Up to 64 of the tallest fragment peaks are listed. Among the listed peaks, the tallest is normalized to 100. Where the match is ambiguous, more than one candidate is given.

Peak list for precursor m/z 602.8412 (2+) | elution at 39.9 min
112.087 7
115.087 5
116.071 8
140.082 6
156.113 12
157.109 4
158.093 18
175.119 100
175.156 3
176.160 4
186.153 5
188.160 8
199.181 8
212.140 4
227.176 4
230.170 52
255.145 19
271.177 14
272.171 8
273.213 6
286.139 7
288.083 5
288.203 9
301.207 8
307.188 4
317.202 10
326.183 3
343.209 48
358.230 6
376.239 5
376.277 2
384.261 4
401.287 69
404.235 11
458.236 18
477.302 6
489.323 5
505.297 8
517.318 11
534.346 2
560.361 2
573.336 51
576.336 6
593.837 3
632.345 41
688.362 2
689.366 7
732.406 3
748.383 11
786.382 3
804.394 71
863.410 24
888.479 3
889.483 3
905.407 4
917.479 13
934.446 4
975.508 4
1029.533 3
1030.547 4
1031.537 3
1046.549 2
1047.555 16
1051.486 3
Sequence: [TMT6plex]-SSLDGDIIR - firm
PTMs: a TMT 6/10/11-plex tag on the N-terminus | Formula: C48[13C]4H90N13[15N]O18 | Monoisotopic mass: 1203.6662 Da | Error: +1.4 ppm | Explained intensity: 65% | Organism: Mus musculus
Peak identities: 175.119 y1, 804.394 b6, 401.287 y3, 230.170 intact tag, 573.336 y5, 632.345 b4, 158.093 y1-NH3, 271.177 y2-NH3, 917.479 b7, 404.235 b2, 517.318 b3, 317.202 b1, 288.203 y2, 199.181 internal II-CO, 689.366 b5, 112.087 Imm-R-NH3, 286.139 internal LDG, 288.083 internal DGD, 489.323 a3, 376.239 a2, 227.176 internal II, 157.109 y1-H2O, 384.261 y3-NH3, 786.382 b6-H2O, 593.837 precursor-H2O^2, 889.483 a7, 888.479 y8, 688.362 y6

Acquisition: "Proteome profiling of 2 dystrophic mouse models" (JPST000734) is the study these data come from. The sample analysed here came from Mus musculus. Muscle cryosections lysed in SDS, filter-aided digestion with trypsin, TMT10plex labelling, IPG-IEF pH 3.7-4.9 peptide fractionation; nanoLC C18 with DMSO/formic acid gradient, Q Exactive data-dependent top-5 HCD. Sample conditions: strain: C57BL/6 background; material: tibialis anterior muscle; health: mixed: healthy and Duchenne muscular dystrophy models; time: 16 weeks of age; multiplexed genotypes: wild type, mdx, mdx52 (3 mice each); fraction: IEF fraction 24. The enzyme used for digestion was trypsin. Spectra from Q Exactive, fragmentation method HCD.